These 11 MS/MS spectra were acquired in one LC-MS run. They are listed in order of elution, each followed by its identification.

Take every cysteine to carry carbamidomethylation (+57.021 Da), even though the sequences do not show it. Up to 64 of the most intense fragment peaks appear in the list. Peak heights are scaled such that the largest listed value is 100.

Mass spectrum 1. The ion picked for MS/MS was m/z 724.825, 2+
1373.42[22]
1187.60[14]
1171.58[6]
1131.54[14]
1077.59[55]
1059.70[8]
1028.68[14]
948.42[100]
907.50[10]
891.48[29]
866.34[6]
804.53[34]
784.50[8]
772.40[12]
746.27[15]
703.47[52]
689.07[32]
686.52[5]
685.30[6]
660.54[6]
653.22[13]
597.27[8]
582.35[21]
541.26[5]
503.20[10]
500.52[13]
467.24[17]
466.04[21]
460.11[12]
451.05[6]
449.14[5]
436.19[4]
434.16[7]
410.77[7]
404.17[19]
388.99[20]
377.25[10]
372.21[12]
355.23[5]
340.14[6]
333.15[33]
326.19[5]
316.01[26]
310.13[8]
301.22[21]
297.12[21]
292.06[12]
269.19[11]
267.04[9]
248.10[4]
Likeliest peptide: GQDAEGSTGNGAAASR 99%
Peak assignments:
* 301.22 = b3
* 333.15 = y3
* 355.23 = b4-NH3
* 372.21 = b4
* 404.17 = y4
* 541.26 = b6-NH3
* 685.30 = y8-H2O
* 703.47 = y8
* 746.27 = b8
* 804.53 = y9
* 891.48 = y10
* 948.42 = y11
* 1077.59 = y12
* 1131.54 = y13-NH3
* 1187.60 = b14

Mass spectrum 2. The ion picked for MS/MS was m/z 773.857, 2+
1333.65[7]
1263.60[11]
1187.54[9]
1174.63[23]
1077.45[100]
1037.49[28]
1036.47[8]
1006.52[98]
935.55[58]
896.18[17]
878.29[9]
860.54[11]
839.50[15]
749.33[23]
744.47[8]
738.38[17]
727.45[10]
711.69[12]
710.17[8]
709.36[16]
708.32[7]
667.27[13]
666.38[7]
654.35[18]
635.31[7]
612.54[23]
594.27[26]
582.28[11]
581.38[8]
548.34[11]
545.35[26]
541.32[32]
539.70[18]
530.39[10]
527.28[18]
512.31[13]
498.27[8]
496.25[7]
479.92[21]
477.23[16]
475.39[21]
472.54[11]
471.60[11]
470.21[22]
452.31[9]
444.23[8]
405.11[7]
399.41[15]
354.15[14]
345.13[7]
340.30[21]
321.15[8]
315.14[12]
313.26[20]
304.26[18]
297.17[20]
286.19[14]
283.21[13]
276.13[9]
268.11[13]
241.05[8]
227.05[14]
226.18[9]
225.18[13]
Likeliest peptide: AAAAGGAAAGEDETGAEK 99%
Peak assignments:
* 276.13 = y2
* 399.41 = b6
* 452.31 = b7-H2O
* 470.21 = b7
* 541.32 = b8
* 612.54 = b9
* 667.27 = y15^2+
* 738.38 = y17^2+
* 749.33 = y7
* 878.29 = y8
* 935.55 = y9
* 1006.52 = y10
* 1077.45 = y11
* 1187.54 = y13-H2O
* 1333.65 = y15

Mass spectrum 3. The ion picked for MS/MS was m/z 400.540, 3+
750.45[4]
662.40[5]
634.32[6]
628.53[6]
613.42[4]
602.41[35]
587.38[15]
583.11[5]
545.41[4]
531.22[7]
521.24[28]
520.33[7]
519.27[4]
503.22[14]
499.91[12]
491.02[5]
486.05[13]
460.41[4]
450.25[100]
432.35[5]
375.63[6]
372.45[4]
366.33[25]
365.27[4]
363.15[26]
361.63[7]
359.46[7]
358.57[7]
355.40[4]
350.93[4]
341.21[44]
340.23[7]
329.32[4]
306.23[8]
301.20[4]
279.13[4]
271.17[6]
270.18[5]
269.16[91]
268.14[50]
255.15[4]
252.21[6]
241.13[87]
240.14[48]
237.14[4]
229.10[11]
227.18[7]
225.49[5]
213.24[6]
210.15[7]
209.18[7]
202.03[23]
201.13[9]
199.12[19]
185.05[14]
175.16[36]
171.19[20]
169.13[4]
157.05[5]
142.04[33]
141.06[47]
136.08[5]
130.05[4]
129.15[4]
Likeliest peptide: SNVHQLASGMR 99%
Peak assignments:
* 175.16 = y1
* 185.05 = b2-NH3
* 202.03 = b2
* 301.20 = b3
* 306.23 = y2
* 340.23 = b6^2+
* 363.15 = y3
* 450.25 = y4
* 499.91 = y9^2+
* 503.22 = y5-H2O
* 521.24 = y5
* 634.32 = y6
* 750.45 = b7

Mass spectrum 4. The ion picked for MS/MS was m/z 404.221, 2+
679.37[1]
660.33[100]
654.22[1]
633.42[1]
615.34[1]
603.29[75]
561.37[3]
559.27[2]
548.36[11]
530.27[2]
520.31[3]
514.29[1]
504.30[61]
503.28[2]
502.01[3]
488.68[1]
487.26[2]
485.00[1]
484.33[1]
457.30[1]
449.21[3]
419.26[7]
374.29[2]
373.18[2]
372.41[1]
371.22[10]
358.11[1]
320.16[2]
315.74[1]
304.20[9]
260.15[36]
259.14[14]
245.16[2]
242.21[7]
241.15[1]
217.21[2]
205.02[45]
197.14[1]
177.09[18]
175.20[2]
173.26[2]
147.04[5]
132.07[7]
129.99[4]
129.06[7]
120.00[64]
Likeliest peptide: FGVDELK 99%
Peak assignments:
* 129.06 = y1-H2O
* 147.04 = y1
* 177.09 = a2
* 205.02 = b2
* 242.21 = y2-H2O
* 260.15 = y2
* 304.20 = b3
* 371.22 = y3-H2O
* 372.41 = y3-H2O M+1
* 419.26 = b4
* 504.30 = y4
* 520.31 = a5
* 530.27 = b5-H2O
* 548.36 = b5
* 603.29 = y5
* 660.33 = y6

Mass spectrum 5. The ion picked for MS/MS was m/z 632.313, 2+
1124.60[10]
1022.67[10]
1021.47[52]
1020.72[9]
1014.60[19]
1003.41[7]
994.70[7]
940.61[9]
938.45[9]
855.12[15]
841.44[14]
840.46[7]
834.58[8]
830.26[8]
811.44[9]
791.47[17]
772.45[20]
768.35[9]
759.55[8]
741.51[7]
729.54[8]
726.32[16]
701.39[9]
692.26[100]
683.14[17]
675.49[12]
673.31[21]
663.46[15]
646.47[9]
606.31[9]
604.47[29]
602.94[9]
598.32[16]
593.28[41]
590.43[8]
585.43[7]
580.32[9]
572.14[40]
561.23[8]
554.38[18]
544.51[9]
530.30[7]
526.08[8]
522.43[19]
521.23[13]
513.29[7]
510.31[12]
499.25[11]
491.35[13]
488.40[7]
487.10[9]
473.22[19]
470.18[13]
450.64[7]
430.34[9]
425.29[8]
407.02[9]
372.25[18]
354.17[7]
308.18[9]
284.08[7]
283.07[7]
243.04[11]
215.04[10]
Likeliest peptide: LEETVVADMEK 99%
Peak assignments:
* 215.04 = a2
* 243.04 = b2
* 354.17 = b3-H2O
* 372.25 = b3
* 407.02 = y3
* 473.22 = b4
* 522.43 = y4
* 554.38 = b5-H2O
* 572.14 = b5
* 593.28 = y5
* 692.26 = y6
* 791.47 = y7
* 840.46 = b8-NH3
* 1003.41 = y9-H2O
* 1021.47 = y9
* 1022.67 = y9 M+1

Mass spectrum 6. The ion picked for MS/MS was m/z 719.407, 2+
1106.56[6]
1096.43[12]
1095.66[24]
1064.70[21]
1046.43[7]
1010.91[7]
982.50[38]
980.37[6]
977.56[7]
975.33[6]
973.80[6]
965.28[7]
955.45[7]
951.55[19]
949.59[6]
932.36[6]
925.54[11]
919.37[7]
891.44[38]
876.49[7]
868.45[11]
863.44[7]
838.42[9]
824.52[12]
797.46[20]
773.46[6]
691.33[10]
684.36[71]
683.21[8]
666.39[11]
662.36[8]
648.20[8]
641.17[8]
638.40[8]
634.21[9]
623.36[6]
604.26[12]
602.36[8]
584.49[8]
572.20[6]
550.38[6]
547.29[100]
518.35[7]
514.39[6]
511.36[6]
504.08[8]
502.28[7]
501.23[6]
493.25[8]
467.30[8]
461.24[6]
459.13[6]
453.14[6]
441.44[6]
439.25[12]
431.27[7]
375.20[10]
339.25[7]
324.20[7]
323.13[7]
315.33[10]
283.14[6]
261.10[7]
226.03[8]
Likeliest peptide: ATAVINALHPQFR 99%
Peak assignments:
* 226.03 = b3-H2O
* 439.25 = b5-NH3
* 547.29 = y4
* 623.36 = b7-H2O
* 666.39 = y5-H2O
* 684.36 = y5
* 797.46 = y6
* 868.45 = y7
* 891.44 = b9
* 982.50 = y8
* 1095.66 = y9

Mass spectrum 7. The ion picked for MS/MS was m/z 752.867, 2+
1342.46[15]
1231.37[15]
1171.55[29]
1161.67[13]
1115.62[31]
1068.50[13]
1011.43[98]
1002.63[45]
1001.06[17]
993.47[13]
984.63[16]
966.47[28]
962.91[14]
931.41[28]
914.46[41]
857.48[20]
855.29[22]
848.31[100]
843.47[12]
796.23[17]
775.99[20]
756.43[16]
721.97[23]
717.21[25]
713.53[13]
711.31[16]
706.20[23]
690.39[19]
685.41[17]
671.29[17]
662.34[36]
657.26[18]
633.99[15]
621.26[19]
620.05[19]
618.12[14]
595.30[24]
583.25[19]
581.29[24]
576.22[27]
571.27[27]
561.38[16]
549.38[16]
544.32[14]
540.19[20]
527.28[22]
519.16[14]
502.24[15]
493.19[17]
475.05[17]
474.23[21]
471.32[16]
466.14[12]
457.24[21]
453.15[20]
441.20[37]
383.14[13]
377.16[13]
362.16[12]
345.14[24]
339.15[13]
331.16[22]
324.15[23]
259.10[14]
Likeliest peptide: YGLCYVSTSEAVR 99%
Peak assignments:
* 345.14 = y3
* 457.24 = y4-NH3
* 466.14 = a4
* 474.23 = y4
* 561.38 = y5
* 657.26 = b5
* 662.34 = y6
* 671.29 = y12^2+
* 756.43 = b6
* 848.31 = y8
* 993.47 = y9-H2O
* 1011.43 = y9
* 1171.55 = y10
* 1231.37 = b11

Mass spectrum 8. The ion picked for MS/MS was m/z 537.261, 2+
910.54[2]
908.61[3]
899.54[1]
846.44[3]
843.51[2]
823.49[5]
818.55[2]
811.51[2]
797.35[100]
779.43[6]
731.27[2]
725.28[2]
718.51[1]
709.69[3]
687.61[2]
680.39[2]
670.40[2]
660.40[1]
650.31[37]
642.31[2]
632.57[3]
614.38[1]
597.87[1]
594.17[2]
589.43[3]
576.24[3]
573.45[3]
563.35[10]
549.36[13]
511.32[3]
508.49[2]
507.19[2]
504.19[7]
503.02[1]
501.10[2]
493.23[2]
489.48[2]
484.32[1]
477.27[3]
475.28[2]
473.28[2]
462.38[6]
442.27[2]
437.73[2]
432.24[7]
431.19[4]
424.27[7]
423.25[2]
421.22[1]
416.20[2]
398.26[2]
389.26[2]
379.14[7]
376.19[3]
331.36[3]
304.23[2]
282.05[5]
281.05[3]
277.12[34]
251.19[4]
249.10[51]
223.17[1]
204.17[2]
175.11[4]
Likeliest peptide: YLFSMQER 99%
Peak assignments:
* 175.11 = y1
* 249.10 = a2
* 277.12 = b2
* 304.23 = y2
* 424.27 = b3
* 432.24 = y3
* 493.23 = b4-H2O
* 511.32 = b4
* 563.35 = y4
* 650.31 = y5
* 779.43 = y6-H2O
* 797.35 = y6

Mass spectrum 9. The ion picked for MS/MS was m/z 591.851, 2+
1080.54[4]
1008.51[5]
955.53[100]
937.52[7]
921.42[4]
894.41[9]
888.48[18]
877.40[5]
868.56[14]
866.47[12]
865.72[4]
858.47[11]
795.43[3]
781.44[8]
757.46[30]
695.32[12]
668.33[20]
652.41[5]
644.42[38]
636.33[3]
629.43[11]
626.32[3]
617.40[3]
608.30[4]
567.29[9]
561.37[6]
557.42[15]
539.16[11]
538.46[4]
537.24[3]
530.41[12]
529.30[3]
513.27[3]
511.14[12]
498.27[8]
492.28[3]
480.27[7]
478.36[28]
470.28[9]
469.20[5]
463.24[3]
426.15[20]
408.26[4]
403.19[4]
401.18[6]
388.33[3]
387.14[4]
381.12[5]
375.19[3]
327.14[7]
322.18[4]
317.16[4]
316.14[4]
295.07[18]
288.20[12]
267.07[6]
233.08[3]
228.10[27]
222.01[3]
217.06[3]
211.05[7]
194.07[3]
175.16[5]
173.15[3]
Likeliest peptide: LNPTQVELLR 99%
Peak assignments:
* 175.16 = y1
* 211.05 = b2-NH3
* 228.10 = b2
* 288.20 = y2
* 401.18 = y3
* 408.26 = b4-H2O
* 426.15 = b4
* 478.36 = y8^2+
* 513.27 = y4-NH3
* 530.41 = y4
* 537.24 = b5-NH3
* 629.43 = y5
* 636.33 = b6-NH3
* 757.46 = y6
* 858.47 = y7
* 877.40 = b8-H2O
* 937.52 = y8-H2O
* 955.53 = y8
* 1008.51 = b9

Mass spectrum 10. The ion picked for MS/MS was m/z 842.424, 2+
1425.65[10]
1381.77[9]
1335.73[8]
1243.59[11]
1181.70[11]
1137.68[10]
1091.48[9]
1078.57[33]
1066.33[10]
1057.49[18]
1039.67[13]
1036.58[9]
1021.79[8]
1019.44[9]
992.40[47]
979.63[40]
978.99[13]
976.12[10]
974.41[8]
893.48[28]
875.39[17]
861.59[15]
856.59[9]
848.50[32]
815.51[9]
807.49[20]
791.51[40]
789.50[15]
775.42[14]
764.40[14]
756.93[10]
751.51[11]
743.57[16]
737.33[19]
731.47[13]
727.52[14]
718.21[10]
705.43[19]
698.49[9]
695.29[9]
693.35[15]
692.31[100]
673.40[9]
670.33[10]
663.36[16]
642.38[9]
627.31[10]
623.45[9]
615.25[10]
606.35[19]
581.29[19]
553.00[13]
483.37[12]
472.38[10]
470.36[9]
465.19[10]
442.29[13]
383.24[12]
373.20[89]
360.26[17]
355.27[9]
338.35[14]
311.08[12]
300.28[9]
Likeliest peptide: YVDEVVMGVPFDVSK 90%
Peak assignments:
* 360.26 = b3-H2O
* 606.35 = b5
* 692.31 = y6
* 693.35 = y6 M+1
* 705.43 = b6
* 791.51 = y7
* 848.50 = y8
* 875.39 = b8-H2O
* 893.48 = b8
* 979.63 = y9
* 992.40 = b9
* 1078.57 = y10

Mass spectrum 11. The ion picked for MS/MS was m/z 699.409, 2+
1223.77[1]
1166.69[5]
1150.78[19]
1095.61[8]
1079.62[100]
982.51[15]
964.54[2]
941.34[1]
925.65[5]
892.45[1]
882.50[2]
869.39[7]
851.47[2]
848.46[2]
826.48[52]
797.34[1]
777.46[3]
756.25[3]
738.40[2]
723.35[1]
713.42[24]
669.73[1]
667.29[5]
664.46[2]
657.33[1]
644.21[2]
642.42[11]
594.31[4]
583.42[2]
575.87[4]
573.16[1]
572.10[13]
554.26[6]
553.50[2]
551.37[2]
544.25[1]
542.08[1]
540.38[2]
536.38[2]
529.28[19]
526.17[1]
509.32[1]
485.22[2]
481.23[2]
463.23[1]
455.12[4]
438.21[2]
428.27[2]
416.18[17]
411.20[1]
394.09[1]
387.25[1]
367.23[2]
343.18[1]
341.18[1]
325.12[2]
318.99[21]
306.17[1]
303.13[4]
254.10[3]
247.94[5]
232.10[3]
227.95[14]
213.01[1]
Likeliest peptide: SCAPGVIAIILAGR 99%
Peak assignments:
* 232.10 = y2
* 247.94 = b2
* 303.13 = y3
* 318.99 = b3
* 416.18 = y4 or b4
* 455.12 = b5-H2O
* 529.28 = y5
* 540.38 = y11^2+
* 554.26 = b6-H2O
* 572.10 = b6
* 573.16 = b6 M+1
* 575.87 = y12^2+
* 642.42 = y6
* 667.29 = b7-H2O
* 713.42 = y7
* 756.25 = b8
* 826.48 = y8
* 869.39 = b9
* 925.65 = y9
* 982.51 = b10 or y10
* 1079.62 = y11
* 1095.61 = b11
* 1150.78 = y12
* 1166.69 = b12

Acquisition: The sample analysed here came from Leishmania donovani. The sample: strain: HU3; material: promastigote cells; time: mid-logarithmic growth phase; medium: RPMI with 10% fetal bovine serum and hemin. Digested with trypsin. Spectra from LTQ Orbitrap Velos. Expect fragment mass errors of up to 0.5 m/z.